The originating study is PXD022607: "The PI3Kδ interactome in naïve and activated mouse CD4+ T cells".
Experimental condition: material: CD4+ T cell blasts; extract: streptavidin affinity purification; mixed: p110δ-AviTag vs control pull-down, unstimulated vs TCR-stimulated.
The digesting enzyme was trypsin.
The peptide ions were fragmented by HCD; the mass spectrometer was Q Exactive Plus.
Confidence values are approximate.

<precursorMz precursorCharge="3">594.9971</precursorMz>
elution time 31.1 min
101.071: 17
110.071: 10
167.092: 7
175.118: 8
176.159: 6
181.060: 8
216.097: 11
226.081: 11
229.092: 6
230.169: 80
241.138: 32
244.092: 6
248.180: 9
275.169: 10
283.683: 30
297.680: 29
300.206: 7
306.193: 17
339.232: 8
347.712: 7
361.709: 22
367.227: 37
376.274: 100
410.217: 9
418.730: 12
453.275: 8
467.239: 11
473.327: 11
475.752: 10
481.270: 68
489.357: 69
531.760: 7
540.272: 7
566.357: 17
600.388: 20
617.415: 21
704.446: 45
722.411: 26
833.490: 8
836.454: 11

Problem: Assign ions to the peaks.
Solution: 376.274 (y1 +K[+229.1629]), 489.357 (y2 +L), 617.415 (y3 +Q), 704.446 (y4 +S), 833.490 (y5 +E), 367.227 (b1 +[+229.1629]-H), 481.270 (b2 +N), 241.138 (b2²⁺), 297.680 (b3²⁺ +L), 722.411 (b4 +Q), 361.709 (b4²⁺), 836.454 (b5 +N), 418.730 (b5²⁺), 475.752 (b6²⁺ +N), 540.272 (b7²⁺ +E), 600.388 (y3-NH3), 410.217 (b5-NH3²⁺), 467.239 (b6-NH3²⁺), 531.760 (b7-NH3²⁺), 339.232 (a1), 453.275 (a2), 566.357 (a3), 216.097 (int. SQ), 226.081 (int. NE-H2O), 229.092 (int. NN), 244.092 (int. NE), 101.071 (immonium Q), 110.071 (immonium H), 230.169 (intact tag)

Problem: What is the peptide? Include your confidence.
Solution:
1. [+229.1629]-HNLQNNESQLK[+229.1629] - 99%

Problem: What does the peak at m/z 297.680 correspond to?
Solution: Peak m/z 297.680 -> b3²⁺: the first 3 residues (HNL), charge 2+.

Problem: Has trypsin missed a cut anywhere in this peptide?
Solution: No.

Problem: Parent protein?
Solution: Structural maintenance of chromosomes protein 2 (Smc2, Q8CG48), residues 899 to 909.

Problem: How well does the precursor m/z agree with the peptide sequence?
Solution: The theoretical value, m/z 595.0003, yields a relative error of -5.3 ppm.